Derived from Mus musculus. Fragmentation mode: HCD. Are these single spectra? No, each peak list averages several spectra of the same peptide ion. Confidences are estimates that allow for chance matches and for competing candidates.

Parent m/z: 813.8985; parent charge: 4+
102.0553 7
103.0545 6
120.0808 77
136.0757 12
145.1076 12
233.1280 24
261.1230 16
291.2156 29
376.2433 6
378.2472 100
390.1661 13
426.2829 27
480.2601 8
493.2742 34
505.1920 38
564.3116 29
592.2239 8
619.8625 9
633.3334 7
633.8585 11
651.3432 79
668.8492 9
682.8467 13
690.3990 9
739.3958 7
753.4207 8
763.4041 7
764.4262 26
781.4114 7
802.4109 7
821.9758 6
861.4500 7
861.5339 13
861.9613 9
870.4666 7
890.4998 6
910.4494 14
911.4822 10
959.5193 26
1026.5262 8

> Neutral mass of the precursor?
The neutral mass is 3251.565 Da, from (m/z − 1.00728) × 4.

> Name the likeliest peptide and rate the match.
[iTRAQ4plex]-VLS[Phospho]PLRS[Phospho]PPLLGSESPYEDFLSADSK[iTRAQ4plex] (0.99)

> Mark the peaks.
102.0553 [imm. E]; 120.0808 [imm. F]; 136.0757 [imm. Y]; 145.1076 [whole tag]; 233.1280 [int(PY-28)]; 261.1230 [int(PY)]; 291.2156 [y1]; 378.2472 [y2]; 390.1661 [int(PYE)]; 426.2829 [b3-98]; 480.2601 [b7-98(2+)]; 493.2742 [y3]; 505.1920 [int(PYED)]; 564.3116 [y4]; 633.3334 [y5-18]; 633.8585 [b10-98(2+)]; 651.3432 [y5]; 682.8467 [b10(2+)]; 690.3990 [b11-98(2+)]; 739.3958 [b11(2+)]; 764.4262 [y6]; 802.4109 [b13-18(2+)]; 870.4666 [b15-98(2+)]; 890.4998 [b6]; 910.4494 [y23(3+)]; 959.5193 [b7-98]; 1026.5262 [y8]

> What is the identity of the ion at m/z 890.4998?
m/z 890.4998 is b6: the first 6 residues (VLSPLR), charge 1+.

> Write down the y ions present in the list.
y1, y2, y3, y4, y5, y6, y8 and y23.

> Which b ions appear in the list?
b6, b10 and b11.

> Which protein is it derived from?
Microtubule-associated protein 1B (Map1b, P14873), residues 1389 to 1414.